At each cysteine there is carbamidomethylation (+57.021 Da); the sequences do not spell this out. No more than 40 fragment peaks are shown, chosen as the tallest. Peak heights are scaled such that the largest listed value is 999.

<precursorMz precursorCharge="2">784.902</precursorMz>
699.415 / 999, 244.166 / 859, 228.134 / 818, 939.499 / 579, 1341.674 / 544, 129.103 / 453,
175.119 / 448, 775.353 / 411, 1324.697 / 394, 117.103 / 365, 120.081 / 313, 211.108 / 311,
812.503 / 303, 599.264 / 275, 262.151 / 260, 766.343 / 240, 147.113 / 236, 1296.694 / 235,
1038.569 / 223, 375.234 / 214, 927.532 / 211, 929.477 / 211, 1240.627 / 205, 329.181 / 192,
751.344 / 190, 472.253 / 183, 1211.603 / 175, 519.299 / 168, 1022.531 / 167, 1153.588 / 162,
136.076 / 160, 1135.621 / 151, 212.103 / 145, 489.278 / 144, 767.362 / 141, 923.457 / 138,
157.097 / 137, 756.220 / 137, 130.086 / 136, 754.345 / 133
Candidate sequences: {"VQTSDVGSYICLVK": "99%"}
PTMs: only the fixed ones
Molecular formula: C68H113N17O23S
Intensity explained: 36%
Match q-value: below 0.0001
Measured neutral mass: 1567.789 Da
Order not fixed by the main ion series: V1-Q2, G7-I10, C11-V13
Peak assignments: 129.103 (y1-H2O) | 130.086 (y1-NH3) | 136.076 (immonium Y) | 147.113 (y1) | 211.108 (b2-NH3) | 228.134 (b2) | 329.181 (b3) | 519.299 (y4) | 939.499 (y8) | 1038.569 (y9) | 1153.588 (y10) | 1240.627 (y11) | 1341.674 (y12)

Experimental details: Species in the dataset: Homo sapiens and Mus musculus. The study maps the composition of the excitatory synapse by proteomics of postsynaptic density (PSD) preparations from human iPSC-derived induced neurons and third-trimester fetal human cortex. It also maps the interactors of the neurodevelopmental disorder proteins CUL3 and DDX3X by immunoprecipitation from adult mouse cortex, with IgG as control. Proteolysis: trypsin. The spectra come from Q Exactive, and fragmentation was by HCD.